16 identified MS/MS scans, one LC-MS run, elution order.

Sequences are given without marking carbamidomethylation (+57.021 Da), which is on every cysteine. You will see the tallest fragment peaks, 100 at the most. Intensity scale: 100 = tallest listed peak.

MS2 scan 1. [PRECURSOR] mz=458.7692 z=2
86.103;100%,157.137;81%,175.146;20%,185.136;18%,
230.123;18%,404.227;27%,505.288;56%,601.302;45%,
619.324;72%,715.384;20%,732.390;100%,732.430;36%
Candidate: AILNTTQR (highly likely, 90%)
Labelled peaks:
404.23: y3 +TQR
619.32: y5 +NT
732.39: y6 +L
601.30: y5-18
715.38: y6-17

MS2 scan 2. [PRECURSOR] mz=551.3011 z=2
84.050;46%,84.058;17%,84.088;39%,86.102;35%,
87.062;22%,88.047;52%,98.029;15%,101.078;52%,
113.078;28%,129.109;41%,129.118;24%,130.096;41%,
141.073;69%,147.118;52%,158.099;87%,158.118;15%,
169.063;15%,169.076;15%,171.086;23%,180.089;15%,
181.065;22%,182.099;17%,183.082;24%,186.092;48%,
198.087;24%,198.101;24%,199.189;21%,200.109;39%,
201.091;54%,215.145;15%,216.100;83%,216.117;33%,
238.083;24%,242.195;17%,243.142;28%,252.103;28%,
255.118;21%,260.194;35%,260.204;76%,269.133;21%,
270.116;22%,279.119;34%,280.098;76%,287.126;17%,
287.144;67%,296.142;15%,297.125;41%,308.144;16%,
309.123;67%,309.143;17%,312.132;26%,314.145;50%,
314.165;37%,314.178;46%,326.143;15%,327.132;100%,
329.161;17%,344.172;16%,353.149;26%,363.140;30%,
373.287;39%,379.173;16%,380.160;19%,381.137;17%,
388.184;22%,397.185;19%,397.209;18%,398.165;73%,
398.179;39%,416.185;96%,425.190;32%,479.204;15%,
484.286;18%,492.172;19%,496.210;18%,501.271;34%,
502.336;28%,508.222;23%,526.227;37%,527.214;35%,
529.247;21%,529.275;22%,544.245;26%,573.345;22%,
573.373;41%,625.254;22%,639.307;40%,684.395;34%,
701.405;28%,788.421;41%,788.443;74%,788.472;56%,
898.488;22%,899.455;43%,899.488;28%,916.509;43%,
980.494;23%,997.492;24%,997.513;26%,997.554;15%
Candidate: NAQSQAEILK (highly likely, 90%)
Labelled peaks:
260.19: y2 +LK
373.29: y3 +I
701.41: y6 +QAE
788.44: y7 +S
916.51: y8 +Q
314.15: b3 +NAQ
529.25: b5 +SQ
684.40: y6-17
898.49: y8-18
899.49: y8-17
169.06: b2-17
297.13: b3-17

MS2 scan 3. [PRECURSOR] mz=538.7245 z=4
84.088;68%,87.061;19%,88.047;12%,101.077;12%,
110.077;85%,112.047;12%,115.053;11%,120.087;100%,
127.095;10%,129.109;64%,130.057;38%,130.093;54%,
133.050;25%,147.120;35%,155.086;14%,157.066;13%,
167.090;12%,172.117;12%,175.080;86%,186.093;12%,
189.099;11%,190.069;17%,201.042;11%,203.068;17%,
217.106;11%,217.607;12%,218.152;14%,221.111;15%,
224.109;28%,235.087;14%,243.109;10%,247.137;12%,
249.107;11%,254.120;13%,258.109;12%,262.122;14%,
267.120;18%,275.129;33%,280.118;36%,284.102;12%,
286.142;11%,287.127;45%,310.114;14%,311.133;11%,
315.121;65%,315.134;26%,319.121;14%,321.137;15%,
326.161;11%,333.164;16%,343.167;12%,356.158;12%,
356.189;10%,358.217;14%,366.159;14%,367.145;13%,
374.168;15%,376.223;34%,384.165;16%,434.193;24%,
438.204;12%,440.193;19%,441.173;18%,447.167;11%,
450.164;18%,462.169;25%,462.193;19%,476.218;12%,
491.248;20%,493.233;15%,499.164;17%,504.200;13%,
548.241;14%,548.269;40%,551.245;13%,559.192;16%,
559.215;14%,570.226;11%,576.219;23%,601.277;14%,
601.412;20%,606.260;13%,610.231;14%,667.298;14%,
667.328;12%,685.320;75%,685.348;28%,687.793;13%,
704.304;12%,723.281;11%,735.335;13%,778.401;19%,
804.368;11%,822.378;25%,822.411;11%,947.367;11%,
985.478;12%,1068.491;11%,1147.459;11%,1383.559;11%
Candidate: DSPGCFNAGNM(ox)YHHGDGATK (highly likely, 90%)
Labelled peaks:
376.22: y4
491.25: y5 +D
548.27: y6 +G
685.32: y7 +H
343.17: y7(2+)
822.38: y8 +H
493.23: y9(2+) +Y
687.79: y13(2+)
203.07: b2 +DS
667.33: y7-18
804.37: y8-18
1068.49: y10-64
499.16: b5-18

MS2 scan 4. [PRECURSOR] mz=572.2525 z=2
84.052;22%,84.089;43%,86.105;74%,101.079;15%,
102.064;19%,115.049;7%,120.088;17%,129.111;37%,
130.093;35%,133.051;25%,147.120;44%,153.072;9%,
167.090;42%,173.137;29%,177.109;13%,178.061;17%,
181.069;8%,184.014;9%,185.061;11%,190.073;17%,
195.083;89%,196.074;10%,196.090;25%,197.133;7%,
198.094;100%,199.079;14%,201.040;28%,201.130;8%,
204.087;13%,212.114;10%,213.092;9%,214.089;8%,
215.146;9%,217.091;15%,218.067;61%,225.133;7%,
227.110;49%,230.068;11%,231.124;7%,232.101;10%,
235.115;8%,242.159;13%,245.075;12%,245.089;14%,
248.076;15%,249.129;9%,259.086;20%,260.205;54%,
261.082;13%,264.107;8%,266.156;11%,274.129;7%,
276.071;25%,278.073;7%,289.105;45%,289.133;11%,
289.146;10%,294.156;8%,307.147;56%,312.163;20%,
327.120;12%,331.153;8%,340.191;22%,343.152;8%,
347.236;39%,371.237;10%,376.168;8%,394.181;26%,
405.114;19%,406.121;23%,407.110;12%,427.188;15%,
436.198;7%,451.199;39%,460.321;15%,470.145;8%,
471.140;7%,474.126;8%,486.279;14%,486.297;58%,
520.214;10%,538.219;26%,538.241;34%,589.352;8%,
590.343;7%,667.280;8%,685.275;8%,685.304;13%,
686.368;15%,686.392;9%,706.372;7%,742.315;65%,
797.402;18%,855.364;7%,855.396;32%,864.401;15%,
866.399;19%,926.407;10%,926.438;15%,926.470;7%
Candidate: GCALGFSGSCK (highly likely, 90%)
Labelled peaks:
307.15: y2 +CK
394.18: y3 +S
451.20: y4 +G
538.22: y5 +S
685.30: y6 +F
343.15: y6(2+)
742.32: y7 +G
855.40: y8 +L
926.44: y9 +A
289.13: y2-18
376.17: y3-18
520.21: y5-18
667.28: y6-18

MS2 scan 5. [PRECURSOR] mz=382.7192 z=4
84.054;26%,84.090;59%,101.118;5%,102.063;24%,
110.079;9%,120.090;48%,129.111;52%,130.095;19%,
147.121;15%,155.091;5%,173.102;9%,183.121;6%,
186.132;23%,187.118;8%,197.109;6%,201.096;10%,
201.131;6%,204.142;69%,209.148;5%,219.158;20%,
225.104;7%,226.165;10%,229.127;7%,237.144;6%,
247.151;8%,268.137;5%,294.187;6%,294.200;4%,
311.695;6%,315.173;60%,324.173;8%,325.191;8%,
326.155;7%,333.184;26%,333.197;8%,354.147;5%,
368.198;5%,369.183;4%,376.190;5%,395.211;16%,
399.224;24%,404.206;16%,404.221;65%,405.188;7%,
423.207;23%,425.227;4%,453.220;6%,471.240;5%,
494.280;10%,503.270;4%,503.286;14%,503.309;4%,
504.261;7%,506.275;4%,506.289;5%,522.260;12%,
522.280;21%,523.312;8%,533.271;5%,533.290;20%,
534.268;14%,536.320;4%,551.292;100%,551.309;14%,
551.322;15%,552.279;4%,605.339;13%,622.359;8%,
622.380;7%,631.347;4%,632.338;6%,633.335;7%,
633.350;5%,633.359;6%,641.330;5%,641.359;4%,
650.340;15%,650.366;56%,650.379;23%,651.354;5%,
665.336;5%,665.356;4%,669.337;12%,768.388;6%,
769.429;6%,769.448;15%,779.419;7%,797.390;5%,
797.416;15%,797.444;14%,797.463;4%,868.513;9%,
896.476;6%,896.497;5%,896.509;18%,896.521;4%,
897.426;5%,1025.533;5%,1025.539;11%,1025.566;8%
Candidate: KPTSHVFVEVAEGK (highly likely, 90%)
Labelled peaks:
333.18: y3 +EGK
404.22: y4 +A
503.29: y5 +V
632.34: y6 +E
551.29: b5
650.37: b6 +V
797.44: b7 +F
399.22: b7(2+)
896.50: b8 +V
1025.54: b9 +E
315.17: y3-18
533.29: b5-18
534.27: b5-17
633.34: b6-17
779.42: b7-18
504.26: b9-18(2+)
868.51: a8
376.19: internal FVE
471.24: internal SHVF
669.34: internal PTSHVF

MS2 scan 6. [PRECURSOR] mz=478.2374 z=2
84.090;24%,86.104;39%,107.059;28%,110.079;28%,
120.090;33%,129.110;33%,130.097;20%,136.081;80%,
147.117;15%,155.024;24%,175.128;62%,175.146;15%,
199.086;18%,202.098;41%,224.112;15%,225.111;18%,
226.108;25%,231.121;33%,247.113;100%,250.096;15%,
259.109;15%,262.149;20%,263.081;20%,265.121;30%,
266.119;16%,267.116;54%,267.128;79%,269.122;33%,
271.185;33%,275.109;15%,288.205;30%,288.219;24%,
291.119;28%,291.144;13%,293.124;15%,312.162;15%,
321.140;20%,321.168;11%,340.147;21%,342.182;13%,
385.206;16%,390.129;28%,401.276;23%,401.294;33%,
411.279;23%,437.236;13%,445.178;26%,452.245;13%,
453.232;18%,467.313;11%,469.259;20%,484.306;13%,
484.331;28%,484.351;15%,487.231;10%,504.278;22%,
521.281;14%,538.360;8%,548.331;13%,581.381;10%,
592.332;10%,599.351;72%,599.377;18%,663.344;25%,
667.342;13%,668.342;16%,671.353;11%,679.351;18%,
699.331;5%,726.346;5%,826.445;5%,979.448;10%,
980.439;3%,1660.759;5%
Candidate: EYDM(ox)IIR (highly likely, 90%)
Labelled peaks:
288.21: y2 +IR
401.29: y3 +I
548.33: y4 +M(ox)
663.34: y5 +D
599.35: y5-64
390.13: b3-18
265.12: a2

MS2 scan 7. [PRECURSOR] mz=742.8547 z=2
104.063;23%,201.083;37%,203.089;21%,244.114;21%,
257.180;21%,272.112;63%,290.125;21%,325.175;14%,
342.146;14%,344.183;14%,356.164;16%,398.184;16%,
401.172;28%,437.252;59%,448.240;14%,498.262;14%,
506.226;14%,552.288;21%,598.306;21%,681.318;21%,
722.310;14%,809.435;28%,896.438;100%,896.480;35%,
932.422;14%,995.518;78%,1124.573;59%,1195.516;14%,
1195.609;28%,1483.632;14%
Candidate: ASMAEVSKEDYVR (almost certain, 99%)
Labelled peaks:
437.25: y3 +YVR
552.29: y4 +D
681.32: y5 +E
896.44: y7 +SK
995.52: y8 +V
498.26: y8(2+)
1124.57: y9 +E
1195.61: y10 +A
598.31: y10(2+)

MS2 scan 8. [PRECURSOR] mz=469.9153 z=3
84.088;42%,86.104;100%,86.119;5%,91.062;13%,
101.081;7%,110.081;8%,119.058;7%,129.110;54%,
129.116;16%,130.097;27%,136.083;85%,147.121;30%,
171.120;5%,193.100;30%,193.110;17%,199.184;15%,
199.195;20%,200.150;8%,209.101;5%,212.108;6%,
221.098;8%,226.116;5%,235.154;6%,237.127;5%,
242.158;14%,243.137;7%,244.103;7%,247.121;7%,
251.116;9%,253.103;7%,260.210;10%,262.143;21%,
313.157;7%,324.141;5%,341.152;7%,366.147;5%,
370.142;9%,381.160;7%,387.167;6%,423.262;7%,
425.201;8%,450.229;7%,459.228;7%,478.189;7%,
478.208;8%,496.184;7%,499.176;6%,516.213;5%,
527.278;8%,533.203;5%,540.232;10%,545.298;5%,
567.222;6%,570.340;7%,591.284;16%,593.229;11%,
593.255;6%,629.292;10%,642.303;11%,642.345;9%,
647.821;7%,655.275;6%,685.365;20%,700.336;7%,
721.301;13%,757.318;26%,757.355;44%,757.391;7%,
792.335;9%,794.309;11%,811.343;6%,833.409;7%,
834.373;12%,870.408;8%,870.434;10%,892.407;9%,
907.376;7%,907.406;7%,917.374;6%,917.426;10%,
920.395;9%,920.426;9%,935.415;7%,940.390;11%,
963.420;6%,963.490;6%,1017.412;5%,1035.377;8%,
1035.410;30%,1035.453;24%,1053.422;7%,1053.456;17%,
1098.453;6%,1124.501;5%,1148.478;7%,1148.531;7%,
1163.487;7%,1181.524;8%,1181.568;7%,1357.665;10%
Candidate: IIGALERDDYDK (highly likely, 90%)
Labelled peaks:
262.14: y2 +DK
425.20: y3 +Y
540.23: y4 +D
811.34: y6 +RD
940.39: y7 +E
1124.50: y9 +AL
1181.52: y10 +G
591.28: y10(2+)
647.82: y11(2+) +I
1035.45: y8-18
199.18: a2

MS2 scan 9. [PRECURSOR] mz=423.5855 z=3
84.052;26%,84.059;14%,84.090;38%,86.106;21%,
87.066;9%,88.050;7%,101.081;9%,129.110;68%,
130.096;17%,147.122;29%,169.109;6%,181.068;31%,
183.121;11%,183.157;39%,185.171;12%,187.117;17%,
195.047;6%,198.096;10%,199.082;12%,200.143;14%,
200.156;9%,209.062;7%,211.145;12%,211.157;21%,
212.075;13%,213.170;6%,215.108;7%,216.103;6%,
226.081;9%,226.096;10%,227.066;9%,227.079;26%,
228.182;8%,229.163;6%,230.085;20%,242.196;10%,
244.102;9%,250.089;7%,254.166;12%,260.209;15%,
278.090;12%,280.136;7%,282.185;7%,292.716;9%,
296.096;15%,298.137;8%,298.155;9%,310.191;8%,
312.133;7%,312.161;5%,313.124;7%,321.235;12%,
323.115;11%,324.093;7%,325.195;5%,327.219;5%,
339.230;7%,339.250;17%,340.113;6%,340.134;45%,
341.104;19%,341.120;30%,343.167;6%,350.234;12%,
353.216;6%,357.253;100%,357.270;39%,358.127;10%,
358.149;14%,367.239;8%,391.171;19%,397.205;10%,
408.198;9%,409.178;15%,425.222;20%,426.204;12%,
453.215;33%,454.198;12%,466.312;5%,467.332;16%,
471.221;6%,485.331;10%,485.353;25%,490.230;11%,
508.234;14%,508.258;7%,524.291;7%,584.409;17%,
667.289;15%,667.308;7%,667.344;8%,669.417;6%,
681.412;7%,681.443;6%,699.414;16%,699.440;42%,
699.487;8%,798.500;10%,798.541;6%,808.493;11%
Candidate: QDNLVDVKPLK (almost certain, 99%)
Labelled peaks:
357.25: y3 +PLK
485.35: y4 +K
584.41: y5 +V
699.44: y6 +D
798.50: y7 +V
471.22: b4
467.33: y4-18
681.44: y6-18
226.08: b2-18
227.07: b2-17
341.10: b3-17
453.22: b4-18
454.20: b4-17
667.31: b6-18

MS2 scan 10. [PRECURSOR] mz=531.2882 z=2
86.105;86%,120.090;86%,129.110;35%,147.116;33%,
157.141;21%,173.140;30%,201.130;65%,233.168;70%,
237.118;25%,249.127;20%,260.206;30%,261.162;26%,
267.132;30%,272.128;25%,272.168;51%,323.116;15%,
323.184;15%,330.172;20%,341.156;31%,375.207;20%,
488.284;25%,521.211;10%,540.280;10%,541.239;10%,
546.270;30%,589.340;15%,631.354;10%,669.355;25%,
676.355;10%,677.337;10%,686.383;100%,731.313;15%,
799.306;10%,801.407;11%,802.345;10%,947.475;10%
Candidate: FLDPTLNNK (almost certain, 99%)
Labelled peaks:
488.28: y4
589.34: y5 +T
686.38: y6 +P
261.16: b2 +FL
801.41: b7
669.36: b6-18
233.17: a2
540.28: internal PTLNN

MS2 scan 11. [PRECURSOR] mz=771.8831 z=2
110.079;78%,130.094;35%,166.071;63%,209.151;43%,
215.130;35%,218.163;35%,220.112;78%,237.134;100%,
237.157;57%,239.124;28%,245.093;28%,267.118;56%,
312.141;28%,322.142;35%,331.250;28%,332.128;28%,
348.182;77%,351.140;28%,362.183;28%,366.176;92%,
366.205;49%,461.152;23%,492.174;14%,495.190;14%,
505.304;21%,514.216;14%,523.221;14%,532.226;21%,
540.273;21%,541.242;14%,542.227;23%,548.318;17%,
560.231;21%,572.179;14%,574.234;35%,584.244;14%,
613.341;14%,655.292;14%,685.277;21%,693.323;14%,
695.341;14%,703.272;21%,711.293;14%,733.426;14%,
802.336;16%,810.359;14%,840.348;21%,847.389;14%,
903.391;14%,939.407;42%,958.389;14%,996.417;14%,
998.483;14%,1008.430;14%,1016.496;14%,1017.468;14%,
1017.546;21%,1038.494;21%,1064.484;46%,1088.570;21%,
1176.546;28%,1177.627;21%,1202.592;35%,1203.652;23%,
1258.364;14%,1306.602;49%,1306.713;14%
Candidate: VHELSEDEVSSIAK (highly likely, 90%)
Labelled peaks:
505.30: y5
237.13: b2 +VH
366.18: b3 +E
695.34: b6 +LSE
810.36: b7 +D
939.41: b8 +E
1038.49: b9 +V

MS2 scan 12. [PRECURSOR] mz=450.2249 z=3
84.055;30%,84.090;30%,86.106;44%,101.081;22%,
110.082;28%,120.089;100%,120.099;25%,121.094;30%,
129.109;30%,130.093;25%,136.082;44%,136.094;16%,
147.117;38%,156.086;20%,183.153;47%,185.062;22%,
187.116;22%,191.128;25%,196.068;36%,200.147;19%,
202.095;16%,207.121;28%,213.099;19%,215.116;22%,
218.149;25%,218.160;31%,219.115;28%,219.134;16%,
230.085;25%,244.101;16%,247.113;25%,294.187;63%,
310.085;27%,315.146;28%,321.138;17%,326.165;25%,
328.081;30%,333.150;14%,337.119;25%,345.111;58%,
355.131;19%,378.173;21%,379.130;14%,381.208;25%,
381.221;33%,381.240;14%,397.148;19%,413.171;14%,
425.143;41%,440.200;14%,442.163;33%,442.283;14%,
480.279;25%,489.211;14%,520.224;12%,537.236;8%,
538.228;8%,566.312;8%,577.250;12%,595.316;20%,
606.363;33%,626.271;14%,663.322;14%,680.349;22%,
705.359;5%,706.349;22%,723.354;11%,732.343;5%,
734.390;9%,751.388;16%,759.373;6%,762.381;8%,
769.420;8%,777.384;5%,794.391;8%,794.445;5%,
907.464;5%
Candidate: DNDPIAQDVYAK (highly likely, 90%)
Labelled peaks:
218.15: y2 +AK
381.21: y3 +Y
480.28: y4 +V
595.32: y5 +D
723.35: y6 +Q
794.39: y7 +A
907.46: y8 +I
442.16: b4
626.27: b6 +IA
705.36: y6-18
706.35: y6-17
777.38: y7-17
328.08: b3-17
537.24: b5-18

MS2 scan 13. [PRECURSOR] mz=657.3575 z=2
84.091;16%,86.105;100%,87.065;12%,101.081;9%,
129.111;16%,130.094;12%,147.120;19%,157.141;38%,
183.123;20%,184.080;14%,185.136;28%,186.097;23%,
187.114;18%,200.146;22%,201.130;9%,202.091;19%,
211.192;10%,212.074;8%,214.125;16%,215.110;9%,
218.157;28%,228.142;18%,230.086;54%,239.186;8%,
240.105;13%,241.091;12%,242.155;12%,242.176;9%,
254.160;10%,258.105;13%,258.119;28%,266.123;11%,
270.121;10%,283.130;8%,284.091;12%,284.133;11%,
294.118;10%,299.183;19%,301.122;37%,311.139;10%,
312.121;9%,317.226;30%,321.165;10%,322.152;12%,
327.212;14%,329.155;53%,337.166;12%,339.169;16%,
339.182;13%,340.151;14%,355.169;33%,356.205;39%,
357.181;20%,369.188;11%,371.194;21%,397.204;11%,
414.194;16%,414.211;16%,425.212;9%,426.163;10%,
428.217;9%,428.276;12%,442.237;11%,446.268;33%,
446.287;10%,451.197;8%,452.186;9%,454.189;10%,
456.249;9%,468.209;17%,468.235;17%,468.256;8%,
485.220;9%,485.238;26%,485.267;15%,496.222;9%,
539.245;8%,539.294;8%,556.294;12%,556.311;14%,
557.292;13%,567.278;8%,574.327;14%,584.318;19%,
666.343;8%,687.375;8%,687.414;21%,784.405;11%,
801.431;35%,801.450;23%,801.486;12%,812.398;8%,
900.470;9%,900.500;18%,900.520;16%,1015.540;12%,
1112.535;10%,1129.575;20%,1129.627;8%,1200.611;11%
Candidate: LANDVNLQEVAK (highly likely, 90%)
Labelled peaks:
446.27: y4
574.33: y5 +Q
687.41: y6 +L
801.45: y7 +N
900.52: y8 +V
1015.54: y9 +D
1129.58: y10 +N
1200.61: y11 +A
414.19: b4
556.31: y5-18
557.29: y5-17
784.41: y7-17
556.29: y10-18(2+)

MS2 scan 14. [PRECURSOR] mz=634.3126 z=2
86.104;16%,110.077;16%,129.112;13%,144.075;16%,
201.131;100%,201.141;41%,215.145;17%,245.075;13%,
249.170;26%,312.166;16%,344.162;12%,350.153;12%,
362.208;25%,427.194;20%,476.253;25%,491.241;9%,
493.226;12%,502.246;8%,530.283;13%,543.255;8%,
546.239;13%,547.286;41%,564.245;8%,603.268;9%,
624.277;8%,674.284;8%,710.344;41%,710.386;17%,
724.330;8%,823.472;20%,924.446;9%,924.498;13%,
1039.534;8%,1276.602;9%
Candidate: DIDTLYANSGAK (highly likely, 90%)
Labelled peaks:
362.21: y4
476.25: y5 +N
547.29: y6 +A
710.34: y7 +Y
493.23: internal DTLY

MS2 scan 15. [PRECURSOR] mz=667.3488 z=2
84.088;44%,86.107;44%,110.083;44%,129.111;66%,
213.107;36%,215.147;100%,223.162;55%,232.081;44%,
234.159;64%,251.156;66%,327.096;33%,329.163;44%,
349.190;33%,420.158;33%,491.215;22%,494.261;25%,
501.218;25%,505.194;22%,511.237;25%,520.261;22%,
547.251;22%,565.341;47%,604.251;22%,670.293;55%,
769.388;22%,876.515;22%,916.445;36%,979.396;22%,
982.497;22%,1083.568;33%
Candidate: HLTSACVFLASK (highly likely, 90%)
Labelled peaks:
565.34: y5
982.50: y9
1083.57: y10 +T
251.16: b2 +HL
670.29: b6
769.39: b7 +V
916.45: b8 +F
223.16: a2

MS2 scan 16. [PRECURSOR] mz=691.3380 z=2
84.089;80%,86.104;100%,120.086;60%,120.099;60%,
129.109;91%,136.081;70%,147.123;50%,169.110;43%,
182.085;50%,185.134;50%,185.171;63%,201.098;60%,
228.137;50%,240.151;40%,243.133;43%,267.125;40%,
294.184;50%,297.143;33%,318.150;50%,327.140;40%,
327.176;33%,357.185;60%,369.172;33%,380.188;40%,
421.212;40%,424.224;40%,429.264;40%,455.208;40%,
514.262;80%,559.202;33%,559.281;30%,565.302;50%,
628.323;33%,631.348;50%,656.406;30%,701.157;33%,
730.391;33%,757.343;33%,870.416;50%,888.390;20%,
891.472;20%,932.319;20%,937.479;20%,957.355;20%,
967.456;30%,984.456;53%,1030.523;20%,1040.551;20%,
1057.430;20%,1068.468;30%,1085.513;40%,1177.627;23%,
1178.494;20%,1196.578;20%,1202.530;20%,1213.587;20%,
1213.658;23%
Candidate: APQTNIENGYFK (highly likely, 90%)
Labelled peaks:
294.18: y2 +FK
514.26: y4 +GY
757.34: y6 +EN
870.42: y7 +I
984.46: y8 +N
1085.51: y9 +T
1213.59: y10 +Q
967.46: y8-17
1196.58: y10-17
380.19: b4-18

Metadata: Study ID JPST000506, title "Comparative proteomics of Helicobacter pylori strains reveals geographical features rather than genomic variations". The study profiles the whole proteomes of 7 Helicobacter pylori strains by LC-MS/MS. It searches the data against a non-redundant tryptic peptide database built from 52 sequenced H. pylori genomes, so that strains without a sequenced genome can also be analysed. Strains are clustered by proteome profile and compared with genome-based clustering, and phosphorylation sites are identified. Conditions of this sample: organism: Helicobacter pylori. The protease here was trypsin.